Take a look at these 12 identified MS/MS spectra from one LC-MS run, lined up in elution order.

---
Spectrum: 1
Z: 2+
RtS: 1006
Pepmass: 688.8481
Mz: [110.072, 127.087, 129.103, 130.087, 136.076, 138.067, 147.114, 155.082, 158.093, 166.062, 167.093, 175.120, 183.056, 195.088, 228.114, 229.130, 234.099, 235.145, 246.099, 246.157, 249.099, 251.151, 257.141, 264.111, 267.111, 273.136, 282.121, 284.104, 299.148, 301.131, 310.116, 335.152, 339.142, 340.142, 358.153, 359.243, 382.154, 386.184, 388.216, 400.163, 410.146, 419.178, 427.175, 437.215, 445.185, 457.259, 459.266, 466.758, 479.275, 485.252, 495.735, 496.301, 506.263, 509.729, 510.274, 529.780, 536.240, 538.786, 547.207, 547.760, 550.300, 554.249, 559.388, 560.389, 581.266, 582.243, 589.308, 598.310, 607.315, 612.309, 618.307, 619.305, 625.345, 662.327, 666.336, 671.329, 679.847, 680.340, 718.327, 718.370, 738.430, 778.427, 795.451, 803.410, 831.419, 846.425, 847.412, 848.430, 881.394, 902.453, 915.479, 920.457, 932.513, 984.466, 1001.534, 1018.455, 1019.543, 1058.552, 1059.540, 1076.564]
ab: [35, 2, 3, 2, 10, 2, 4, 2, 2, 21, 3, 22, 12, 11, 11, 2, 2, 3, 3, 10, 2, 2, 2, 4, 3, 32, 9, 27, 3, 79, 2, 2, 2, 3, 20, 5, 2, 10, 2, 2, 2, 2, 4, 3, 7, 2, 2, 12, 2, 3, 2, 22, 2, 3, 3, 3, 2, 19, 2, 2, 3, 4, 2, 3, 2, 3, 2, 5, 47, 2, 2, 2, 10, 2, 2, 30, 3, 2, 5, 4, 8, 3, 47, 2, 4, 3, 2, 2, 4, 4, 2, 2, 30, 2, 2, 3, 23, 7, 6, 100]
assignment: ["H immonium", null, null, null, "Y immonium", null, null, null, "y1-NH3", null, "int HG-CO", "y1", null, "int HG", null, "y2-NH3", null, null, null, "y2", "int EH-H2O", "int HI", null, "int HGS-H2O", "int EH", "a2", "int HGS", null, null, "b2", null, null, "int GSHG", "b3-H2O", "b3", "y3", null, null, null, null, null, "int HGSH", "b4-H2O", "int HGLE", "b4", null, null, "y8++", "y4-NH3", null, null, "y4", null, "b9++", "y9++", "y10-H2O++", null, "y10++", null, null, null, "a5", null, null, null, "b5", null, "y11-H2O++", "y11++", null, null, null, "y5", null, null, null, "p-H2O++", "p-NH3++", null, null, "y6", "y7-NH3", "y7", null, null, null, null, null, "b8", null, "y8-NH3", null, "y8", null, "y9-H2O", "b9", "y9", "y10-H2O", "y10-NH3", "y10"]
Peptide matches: {"YHGSHGLEHIAR": 0.99}
Elemental formula: C60H89N21O17; Explained intensity: 75%; Cleavages seen: 11 of 11; Taxon: Homo sapiens; Neutral mass: 1375.682 Da

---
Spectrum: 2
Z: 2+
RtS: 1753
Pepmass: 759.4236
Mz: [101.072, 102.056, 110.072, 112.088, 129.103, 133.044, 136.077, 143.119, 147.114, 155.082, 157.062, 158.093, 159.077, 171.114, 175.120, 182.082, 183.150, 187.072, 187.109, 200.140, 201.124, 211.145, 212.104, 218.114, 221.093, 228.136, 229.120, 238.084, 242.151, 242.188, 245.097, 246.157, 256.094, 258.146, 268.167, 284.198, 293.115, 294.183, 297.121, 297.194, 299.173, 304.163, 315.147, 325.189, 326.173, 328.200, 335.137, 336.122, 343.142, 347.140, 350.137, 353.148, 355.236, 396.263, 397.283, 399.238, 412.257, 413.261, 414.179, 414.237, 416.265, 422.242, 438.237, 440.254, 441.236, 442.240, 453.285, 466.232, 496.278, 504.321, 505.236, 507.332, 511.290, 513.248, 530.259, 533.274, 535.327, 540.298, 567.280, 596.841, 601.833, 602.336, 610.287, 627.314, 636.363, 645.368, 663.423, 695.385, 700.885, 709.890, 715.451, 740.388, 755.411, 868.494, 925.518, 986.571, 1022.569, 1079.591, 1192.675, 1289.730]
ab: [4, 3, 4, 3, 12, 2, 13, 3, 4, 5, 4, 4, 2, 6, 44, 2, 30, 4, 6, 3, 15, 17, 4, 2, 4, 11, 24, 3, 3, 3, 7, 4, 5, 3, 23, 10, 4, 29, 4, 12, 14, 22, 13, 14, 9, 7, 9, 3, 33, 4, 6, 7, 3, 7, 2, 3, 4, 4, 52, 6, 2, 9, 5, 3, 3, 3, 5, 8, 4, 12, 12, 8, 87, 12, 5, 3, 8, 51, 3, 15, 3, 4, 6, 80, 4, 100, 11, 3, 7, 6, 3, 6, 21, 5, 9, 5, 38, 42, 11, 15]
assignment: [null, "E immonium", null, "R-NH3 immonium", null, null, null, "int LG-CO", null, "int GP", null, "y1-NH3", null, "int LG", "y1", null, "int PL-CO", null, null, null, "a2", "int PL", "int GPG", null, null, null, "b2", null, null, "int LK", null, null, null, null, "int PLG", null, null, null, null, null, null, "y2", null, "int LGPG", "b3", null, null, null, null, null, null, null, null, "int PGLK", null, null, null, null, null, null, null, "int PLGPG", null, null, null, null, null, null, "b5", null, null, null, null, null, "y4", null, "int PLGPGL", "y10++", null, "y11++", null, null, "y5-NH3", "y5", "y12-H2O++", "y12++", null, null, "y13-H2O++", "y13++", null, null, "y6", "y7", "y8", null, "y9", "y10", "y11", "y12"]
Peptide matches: {"VEPLGPGLKPPEER": 0.99}
Elemental formula: C68H112N18O21; Explained intensity: 56%; Cleavages seen: 12 of 13; Taxon: Homo sapiens; Neutral mass: 1516.833 Da

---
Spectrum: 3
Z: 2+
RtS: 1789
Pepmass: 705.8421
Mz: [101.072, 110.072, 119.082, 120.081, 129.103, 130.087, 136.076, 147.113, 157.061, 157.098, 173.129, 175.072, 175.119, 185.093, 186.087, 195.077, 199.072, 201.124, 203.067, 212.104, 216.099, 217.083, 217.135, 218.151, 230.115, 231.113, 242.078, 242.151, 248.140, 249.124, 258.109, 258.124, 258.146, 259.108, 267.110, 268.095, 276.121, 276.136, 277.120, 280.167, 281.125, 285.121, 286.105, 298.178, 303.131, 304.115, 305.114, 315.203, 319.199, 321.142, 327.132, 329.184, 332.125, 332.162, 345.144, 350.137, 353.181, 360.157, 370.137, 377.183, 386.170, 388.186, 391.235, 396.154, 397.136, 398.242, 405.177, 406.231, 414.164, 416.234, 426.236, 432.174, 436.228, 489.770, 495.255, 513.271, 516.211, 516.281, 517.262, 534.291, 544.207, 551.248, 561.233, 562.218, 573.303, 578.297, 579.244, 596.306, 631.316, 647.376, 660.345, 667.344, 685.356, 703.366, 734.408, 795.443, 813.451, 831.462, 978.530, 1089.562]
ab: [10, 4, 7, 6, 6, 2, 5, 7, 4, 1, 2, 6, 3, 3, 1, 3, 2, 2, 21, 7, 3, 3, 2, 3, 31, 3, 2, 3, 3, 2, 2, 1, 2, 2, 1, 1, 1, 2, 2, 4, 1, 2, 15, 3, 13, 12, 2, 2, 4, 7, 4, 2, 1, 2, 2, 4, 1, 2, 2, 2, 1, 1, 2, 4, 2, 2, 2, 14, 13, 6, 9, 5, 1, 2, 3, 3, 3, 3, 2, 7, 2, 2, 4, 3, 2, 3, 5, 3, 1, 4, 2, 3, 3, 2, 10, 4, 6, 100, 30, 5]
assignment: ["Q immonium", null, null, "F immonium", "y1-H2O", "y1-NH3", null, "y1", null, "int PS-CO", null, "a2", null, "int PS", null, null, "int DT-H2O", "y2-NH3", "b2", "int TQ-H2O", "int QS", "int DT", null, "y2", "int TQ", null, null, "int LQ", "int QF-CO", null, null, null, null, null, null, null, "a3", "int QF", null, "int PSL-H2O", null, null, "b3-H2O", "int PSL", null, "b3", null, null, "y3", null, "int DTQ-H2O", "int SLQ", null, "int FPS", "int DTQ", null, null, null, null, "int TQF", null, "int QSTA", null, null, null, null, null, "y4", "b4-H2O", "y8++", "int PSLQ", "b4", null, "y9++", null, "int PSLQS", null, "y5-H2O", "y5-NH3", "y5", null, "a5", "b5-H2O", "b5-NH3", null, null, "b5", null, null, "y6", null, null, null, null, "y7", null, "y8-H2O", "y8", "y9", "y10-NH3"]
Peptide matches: {"SDTQFPSLQSTAK at M+1": 0.90}
Elemental formula: C60H96N16O23; Explained intensity: 76%; Cleavages seen: 11 of 12; Taxon: Homo sapiens; Neutral mass: 1409.670 Da (M+1 peak)

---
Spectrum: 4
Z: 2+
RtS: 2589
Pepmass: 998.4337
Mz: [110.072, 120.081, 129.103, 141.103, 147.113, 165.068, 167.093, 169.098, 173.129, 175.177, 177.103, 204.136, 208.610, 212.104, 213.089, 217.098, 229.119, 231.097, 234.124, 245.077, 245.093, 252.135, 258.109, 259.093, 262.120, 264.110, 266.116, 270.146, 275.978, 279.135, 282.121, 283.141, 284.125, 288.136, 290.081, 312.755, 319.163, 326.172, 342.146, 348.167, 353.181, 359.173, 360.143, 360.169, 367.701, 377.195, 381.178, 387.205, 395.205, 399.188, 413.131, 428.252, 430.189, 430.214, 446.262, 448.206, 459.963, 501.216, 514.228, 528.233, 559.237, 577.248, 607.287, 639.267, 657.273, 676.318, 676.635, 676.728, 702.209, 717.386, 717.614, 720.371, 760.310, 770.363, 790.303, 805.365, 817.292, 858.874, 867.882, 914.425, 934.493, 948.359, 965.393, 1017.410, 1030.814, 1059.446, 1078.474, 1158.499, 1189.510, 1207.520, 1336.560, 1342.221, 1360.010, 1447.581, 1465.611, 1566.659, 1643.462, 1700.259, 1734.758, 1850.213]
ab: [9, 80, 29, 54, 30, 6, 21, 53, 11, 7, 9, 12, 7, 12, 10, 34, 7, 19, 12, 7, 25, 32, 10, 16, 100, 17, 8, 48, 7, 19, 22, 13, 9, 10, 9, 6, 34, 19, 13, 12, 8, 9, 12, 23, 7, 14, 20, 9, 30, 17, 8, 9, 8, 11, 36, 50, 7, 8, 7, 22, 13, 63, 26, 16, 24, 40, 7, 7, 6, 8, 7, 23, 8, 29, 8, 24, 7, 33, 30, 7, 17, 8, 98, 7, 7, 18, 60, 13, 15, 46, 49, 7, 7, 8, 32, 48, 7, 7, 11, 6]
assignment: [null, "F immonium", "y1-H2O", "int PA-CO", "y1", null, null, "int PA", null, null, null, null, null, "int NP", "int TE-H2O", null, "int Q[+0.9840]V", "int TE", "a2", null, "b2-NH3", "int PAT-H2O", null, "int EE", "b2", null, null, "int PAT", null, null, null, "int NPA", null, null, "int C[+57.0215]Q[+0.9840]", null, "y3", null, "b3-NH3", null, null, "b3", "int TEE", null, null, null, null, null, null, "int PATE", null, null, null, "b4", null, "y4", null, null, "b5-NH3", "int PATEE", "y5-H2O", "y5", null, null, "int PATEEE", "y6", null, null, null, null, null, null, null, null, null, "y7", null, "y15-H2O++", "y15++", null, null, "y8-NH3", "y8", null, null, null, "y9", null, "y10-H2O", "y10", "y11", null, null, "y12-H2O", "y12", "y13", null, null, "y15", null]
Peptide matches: {"FNPATEEELC[+57.0215]Q[+0.9840]VEEGDK": 0.99}
Elemental formula: C83H126N20O35S; Explained intensity: 65%; Cleavages seen: 14 of 16; Taxon: Homo sapiens; Neutral mass: 1994.853 Da

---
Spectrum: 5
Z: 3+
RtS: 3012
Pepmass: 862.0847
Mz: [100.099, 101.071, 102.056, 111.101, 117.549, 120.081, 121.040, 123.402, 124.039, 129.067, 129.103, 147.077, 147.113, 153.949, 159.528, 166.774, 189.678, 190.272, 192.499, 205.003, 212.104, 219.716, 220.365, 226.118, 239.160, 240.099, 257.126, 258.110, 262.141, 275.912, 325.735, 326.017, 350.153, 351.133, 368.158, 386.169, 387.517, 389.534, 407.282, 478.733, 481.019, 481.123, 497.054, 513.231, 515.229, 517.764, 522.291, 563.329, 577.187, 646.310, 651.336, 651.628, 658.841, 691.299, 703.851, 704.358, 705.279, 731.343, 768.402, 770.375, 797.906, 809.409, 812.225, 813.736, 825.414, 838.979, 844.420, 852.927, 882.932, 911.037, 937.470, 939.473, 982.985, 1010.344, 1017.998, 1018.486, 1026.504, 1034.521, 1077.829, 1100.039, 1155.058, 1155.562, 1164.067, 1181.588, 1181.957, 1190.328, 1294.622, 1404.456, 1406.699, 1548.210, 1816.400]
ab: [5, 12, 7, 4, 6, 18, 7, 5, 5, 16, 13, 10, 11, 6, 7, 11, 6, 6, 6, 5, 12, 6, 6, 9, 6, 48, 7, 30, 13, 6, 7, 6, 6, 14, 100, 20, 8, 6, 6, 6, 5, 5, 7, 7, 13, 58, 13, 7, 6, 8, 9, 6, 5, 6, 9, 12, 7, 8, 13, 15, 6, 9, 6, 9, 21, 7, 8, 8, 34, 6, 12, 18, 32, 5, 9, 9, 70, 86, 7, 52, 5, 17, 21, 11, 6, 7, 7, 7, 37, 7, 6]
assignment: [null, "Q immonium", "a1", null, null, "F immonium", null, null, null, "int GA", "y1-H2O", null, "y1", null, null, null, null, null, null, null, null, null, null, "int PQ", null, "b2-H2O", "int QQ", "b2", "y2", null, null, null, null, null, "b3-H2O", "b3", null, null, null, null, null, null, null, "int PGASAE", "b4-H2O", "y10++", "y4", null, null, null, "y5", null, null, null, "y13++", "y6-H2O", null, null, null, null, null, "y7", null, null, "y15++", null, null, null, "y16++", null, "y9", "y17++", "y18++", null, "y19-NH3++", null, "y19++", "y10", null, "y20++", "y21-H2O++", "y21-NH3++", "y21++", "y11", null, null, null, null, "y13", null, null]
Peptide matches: {"Q[+0.9840]QQFSSLDDKPQFPGASAEFIDK": 0.98}
Elemental formula: C115H170N28O40; Explained intensity: 69%; Cleavages seen: 16 of 22; Taxon: Homo sapiens; Neutral mass: 2583.232 Da

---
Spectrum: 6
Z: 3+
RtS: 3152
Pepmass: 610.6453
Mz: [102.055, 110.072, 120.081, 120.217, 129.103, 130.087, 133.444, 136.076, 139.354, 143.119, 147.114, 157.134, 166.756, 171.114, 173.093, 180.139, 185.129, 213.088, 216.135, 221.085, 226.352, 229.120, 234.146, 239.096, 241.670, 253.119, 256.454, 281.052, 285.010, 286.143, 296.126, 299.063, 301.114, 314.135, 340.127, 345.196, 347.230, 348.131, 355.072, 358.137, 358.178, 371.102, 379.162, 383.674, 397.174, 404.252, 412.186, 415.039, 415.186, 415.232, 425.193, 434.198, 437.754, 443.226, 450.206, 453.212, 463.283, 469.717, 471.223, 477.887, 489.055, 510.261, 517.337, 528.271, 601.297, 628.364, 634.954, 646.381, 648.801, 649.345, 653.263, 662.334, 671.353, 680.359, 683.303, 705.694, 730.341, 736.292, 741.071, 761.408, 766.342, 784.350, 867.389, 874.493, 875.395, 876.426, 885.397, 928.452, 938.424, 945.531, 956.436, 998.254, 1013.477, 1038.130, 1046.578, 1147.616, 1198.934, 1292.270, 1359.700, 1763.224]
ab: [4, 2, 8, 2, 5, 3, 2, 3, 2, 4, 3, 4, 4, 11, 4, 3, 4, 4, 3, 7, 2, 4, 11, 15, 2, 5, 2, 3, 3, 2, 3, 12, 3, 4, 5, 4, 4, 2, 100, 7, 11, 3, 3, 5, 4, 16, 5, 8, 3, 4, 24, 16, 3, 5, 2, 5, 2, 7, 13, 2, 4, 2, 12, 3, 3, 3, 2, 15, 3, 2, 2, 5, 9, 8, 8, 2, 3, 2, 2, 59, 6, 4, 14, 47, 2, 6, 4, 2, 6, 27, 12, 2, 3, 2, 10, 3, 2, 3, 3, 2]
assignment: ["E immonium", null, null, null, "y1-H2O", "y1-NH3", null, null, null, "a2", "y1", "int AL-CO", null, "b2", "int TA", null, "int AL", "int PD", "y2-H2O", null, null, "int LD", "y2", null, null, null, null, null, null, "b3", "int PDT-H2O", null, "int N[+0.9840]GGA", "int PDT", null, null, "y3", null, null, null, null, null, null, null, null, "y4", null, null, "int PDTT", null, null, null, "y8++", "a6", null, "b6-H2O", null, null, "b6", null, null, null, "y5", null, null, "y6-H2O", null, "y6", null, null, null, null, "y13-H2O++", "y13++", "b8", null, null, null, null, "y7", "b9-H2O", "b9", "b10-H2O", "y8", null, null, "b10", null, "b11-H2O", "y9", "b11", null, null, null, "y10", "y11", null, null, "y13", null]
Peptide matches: {"IGN[+0.9840]GGAPDTTALDELGLSK": 0.99}
Elemental formula: C77H128N20O31; Explained intensity: 52%; Cleavages seen: 14 of 18; Taxon: Homo sapiens; Neutral mass: 1828.914 Da

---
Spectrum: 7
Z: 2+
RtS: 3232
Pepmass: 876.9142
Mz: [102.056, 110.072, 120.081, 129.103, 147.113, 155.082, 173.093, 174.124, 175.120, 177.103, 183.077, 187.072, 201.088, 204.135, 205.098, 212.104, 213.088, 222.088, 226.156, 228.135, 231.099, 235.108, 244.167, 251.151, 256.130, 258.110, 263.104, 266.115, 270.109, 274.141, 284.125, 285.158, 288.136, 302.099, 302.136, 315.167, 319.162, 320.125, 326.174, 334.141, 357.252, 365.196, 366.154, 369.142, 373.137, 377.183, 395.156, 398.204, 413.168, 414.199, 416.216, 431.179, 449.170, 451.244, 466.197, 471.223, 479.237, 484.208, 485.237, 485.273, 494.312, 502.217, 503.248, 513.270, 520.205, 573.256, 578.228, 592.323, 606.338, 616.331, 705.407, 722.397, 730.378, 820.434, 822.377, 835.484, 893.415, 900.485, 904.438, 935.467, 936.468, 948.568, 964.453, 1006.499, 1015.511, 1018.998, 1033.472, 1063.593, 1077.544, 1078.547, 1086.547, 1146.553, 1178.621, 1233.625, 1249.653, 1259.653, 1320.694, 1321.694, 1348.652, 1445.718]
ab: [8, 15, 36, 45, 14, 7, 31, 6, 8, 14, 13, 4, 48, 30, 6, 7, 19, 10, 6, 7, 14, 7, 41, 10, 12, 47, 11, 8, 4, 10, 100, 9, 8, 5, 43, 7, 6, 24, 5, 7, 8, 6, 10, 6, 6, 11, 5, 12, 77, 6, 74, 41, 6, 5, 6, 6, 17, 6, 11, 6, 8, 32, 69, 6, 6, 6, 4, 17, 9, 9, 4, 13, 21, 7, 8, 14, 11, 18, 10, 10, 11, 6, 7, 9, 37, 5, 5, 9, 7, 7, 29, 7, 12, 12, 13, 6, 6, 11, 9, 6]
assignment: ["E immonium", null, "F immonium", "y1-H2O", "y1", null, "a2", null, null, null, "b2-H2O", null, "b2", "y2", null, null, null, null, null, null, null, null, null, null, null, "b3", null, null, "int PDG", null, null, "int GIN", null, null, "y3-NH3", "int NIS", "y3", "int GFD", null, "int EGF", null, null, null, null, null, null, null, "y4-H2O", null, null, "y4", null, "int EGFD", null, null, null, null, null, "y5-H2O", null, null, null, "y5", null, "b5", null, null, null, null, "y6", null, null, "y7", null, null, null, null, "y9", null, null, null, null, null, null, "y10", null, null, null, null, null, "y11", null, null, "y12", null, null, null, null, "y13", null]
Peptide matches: {"AEGFDFAN[+0.9840]GINISPDGK": 0.99}
Elemental formula: C77H113N19O28; Explained intensity: 45%; Cleavages seen: 14 of 16; Taxon: Homo sapiens; Neutral mass: 1751.814 Da

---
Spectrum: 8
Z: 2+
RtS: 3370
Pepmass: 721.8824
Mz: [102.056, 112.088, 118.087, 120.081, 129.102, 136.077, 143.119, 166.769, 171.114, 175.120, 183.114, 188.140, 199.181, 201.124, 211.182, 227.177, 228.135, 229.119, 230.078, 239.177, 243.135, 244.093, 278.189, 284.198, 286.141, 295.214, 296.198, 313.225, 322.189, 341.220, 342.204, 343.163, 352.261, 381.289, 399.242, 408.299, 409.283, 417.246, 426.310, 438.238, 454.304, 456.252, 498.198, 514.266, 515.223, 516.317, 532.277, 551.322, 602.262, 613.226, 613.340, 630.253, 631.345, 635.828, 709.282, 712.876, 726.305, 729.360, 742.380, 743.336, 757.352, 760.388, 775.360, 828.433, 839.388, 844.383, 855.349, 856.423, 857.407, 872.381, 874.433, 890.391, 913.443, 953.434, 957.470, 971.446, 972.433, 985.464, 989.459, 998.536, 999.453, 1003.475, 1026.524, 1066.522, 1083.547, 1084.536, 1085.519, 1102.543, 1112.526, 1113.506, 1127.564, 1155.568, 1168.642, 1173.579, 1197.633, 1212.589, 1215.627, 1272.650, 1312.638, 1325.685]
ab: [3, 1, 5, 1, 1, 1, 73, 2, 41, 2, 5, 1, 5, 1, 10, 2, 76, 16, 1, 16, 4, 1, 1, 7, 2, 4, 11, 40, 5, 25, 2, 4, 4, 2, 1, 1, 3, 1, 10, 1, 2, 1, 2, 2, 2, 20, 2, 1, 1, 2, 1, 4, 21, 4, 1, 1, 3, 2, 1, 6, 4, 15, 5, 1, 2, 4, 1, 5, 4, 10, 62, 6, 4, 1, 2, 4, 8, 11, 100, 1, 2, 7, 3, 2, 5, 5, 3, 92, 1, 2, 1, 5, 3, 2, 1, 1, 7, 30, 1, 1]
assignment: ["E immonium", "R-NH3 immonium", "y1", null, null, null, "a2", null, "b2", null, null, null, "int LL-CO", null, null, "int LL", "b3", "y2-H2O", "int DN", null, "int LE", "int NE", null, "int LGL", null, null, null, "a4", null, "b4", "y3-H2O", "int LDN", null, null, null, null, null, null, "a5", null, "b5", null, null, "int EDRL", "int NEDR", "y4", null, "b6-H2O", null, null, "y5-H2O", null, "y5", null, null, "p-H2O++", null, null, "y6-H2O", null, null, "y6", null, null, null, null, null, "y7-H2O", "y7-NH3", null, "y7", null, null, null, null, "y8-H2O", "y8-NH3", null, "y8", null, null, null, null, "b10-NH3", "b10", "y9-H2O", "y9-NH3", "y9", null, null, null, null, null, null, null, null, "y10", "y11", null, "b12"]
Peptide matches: {"GLGLLDNEDRLEV": 0.99}
Elemental formula: C61H103N17O23; Explained intensity: 79%; Cleavages seen: 10 of 12; Taxon: Homo sapiens; Neutral mass: 1441.750 Da

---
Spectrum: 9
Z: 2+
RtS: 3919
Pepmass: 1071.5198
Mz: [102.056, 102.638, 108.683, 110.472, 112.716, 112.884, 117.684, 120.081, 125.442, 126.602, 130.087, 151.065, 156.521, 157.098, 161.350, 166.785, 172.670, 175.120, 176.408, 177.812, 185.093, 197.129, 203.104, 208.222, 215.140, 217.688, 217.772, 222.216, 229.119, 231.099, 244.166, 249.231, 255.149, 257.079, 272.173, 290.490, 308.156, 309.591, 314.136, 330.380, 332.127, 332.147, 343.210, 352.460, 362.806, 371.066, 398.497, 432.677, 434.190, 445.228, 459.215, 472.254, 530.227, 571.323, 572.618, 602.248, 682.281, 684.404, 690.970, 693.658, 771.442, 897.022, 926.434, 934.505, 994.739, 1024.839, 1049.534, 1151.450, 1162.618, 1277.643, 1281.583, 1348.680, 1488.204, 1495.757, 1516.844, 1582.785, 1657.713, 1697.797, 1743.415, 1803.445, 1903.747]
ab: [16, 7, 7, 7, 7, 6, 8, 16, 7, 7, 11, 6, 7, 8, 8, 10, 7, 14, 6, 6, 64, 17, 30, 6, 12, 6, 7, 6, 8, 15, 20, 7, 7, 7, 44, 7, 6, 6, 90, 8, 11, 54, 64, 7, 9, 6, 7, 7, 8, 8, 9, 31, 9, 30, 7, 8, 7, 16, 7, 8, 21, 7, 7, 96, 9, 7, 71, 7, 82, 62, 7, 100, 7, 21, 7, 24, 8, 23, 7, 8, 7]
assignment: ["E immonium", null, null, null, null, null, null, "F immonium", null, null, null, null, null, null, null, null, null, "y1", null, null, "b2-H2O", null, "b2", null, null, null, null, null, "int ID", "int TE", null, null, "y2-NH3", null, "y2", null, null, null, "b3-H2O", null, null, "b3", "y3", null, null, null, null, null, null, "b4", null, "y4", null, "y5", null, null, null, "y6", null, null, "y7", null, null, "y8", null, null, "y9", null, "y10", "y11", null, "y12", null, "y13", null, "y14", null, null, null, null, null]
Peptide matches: {"TTEIDSFADIDYSLVEAPR": 0.99}
Elemental formula: C94H144N22O35; Explained intensity: 68%; Cleavages seen: 17 of 18; Taxon: Homo sapiens; Neutral mass: 2141.025 Da

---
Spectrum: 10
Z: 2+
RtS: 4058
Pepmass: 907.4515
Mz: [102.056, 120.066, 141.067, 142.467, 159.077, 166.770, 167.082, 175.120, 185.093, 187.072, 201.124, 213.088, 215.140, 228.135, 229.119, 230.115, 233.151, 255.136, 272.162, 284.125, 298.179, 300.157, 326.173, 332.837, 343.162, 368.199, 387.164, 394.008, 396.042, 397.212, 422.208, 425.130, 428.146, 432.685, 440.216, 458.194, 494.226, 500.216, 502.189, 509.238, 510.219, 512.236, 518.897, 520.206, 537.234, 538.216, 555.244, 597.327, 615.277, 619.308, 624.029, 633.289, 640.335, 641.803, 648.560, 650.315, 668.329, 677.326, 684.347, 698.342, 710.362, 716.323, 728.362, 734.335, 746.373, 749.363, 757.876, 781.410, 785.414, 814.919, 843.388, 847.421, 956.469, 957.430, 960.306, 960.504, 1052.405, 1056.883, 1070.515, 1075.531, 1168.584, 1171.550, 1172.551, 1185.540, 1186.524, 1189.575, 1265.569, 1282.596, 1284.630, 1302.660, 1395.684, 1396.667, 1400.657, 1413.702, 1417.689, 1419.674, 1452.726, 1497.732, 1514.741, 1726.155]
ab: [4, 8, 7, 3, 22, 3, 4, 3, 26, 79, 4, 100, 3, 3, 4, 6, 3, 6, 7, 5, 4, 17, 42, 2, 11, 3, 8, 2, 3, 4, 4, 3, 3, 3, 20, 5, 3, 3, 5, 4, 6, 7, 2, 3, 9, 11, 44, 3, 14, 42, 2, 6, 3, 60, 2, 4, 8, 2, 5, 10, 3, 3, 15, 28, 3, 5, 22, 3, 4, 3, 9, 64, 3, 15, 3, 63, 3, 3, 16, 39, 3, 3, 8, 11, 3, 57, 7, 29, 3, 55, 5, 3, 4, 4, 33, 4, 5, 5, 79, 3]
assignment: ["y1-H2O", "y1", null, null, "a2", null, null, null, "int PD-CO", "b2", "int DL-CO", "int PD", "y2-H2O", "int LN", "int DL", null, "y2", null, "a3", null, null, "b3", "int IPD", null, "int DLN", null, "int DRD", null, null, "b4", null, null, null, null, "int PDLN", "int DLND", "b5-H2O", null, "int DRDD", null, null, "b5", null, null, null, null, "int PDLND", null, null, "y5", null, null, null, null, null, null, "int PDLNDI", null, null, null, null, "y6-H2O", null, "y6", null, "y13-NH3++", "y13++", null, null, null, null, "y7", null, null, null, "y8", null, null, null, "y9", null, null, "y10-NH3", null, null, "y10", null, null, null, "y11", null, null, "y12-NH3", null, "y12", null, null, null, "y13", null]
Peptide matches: {"GEIPDLNDILDRDDLT": 0.98}
Elemental formula: C76H124N20O31; Explained intensity: 71%; Cleavages seen: 12 of 15; Taxon: Homo sapiens; Neutral mass: 1812.888 Da

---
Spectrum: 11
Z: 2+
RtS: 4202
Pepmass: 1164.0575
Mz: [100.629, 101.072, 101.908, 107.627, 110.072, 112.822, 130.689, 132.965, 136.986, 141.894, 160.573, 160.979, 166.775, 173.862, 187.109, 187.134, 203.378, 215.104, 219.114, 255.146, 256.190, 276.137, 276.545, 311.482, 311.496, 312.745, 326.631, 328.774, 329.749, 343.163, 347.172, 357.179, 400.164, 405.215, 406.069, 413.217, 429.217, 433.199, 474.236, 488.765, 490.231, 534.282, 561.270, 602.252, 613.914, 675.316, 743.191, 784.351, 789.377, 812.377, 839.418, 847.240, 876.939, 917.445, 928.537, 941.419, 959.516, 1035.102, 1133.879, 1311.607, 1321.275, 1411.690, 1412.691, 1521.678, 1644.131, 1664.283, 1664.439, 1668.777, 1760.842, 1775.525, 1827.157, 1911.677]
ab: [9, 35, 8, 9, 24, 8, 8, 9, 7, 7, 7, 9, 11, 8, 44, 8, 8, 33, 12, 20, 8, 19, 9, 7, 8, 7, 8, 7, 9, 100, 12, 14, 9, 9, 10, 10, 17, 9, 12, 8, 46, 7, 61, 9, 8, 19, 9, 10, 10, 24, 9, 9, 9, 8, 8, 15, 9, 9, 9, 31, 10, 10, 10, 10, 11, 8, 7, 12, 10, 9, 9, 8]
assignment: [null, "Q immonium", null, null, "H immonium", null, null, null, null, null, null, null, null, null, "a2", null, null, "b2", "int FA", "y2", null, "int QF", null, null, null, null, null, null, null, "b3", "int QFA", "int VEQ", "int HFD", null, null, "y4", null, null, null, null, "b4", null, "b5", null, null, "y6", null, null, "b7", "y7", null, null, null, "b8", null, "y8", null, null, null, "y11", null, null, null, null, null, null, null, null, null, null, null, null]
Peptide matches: {"DVQFAVEQVLQEEHFDASHV": 0.99}
Elemental formula: C103H151N27O35; Explained intensity: 54%; Cleavages seen: 12 of 19; Taxon: Homo sapiens; Neutral mass: 2326.100 Da

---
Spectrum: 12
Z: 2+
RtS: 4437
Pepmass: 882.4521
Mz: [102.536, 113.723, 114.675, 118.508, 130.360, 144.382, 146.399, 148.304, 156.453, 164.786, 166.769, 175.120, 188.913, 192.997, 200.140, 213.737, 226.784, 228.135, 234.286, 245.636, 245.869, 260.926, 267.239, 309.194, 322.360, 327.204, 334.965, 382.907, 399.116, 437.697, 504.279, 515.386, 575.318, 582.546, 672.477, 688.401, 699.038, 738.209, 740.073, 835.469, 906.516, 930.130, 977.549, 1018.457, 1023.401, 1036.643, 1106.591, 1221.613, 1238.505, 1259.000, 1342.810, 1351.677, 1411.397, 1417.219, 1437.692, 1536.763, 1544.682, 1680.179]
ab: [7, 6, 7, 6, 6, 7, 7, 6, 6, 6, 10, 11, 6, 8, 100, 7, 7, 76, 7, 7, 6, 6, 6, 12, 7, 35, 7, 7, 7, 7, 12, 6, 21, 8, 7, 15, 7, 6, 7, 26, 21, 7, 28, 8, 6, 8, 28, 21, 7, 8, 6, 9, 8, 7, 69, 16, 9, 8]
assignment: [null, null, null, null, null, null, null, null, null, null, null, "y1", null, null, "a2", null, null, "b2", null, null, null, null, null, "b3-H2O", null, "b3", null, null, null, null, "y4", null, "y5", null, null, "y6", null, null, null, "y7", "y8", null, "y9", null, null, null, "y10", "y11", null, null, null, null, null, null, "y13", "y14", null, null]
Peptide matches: {"NLVSEDEAAFLASLER": 0.99}
Elemental formula: C76H122N20O28; Explained intensity: 62%; Cleavages seen: 11 of 15; Taxon: Homo sapiens; Neutral mass: 1762.890 Da

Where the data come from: Source organism: Homo sapiens. How were the ions fragmented? By HCD.